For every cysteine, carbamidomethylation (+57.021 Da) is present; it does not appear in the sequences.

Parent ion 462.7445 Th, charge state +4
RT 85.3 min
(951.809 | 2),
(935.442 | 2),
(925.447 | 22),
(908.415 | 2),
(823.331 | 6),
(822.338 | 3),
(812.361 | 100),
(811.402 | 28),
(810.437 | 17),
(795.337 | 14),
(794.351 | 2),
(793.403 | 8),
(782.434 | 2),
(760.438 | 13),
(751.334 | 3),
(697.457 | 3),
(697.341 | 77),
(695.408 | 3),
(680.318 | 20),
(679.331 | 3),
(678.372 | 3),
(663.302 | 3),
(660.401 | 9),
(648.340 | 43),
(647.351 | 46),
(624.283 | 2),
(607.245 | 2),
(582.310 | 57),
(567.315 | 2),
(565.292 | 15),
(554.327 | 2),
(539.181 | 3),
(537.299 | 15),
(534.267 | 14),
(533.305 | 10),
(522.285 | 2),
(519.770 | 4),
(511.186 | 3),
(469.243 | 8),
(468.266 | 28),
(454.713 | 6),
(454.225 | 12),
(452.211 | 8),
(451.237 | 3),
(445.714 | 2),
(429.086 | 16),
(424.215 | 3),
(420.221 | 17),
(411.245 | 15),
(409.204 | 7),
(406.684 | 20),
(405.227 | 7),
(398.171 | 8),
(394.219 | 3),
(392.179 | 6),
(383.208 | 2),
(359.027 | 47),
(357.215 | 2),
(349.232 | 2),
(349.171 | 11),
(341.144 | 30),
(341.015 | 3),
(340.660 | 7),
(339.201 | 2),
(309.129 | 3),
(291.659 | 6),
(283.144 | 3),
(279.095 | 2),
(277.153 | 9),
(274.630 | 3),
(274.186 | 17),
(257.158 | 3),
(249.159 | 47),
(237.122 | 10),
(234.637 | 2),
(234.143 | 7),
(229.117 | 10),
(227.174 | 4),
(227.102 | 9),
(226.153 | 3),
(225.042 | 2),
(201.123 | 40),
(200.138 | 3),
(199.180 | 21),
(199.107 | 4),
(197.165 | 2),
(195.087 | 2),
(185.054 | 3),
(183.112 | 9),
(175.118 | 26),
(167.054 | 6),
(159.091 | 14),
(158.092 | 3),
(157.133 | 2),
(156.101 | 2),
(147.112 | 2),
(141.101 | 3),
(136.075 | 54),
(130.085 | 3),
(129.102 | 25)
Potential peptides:
#1 DLKPENILLDDNGHVR: 99%
Elemental formula: C79H130N24O27
Calculated mass: 1846.9537 Da
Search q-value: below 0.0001
Source protein: G protein-coupled receptor kinase (MEDL_46527, A0A8S3TJX5)
Residues: 310-325
Matched peaks:
- 812.361: y7
- 697.341: b6
- 582.310: y5
- 201.123: a2
- 341.144: int(PEN)
- 468.266: y4
- 175.118: y1
- 925.447: y8
- 199.180: int(IL-CO)
- 680.318: b6-NH3
- 406.684: y7++
- 810.437: b7
- 274.186: y2
- 411.245: y3
- 565.292: b5-H2O
- 795.337: y7-NH3
- 454.225: y8-H2O++
- 349.171: y6++
- 229.117: b2
- 227.102: int(PE)
- 398.171: y7-NH3++
- 793.403: b7-NH3
- 340.660: b6-NH3++
- 454.713: y8-NH3++
- 291.659: y5++
- 199.107: int(PE-CO)
- 227.174: int(IL)
- 519.770: y9++
- 679.331: b6-H2O
- 158.092: y1-NH3
- 451.237: y4-NH3
- 394.219: y3-NH3
- 283.144: y5-NH3++
- 257.158: y2-NH3
- 226.153: int(KP)
- 309.129: int(NGH)
- 782.434: a7
- 567.315: b10-H2O++
- 339.201: b3-H2O
- 908.415: y8-NH3
- 234.637: y4++
- 794.351: y7-H2O
- 195.087: int(GH)
- 357.215: b3

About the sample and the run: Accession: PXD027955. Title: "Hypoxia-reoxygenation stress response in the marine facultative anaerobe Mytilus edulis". Source organism: Mytilus edulis. The study tests how isolated mitochondria of the blue mussel respond to acute hypoxia-reoxygenation stress (10 min anoxia then 15 min reoxygenation) compared with normoxic controls. Enriched mitochondrial phosphoproteins were analysed by label-free LC-MS/MS in five biological replicates per condition. Sample conditions: material: digestive gland mitochondria; extract: phosphoprotein enrichment; treatment: normoxic control. Protease for the digest: trypsin. The experiment used Q Exactive as its mass spectrometer.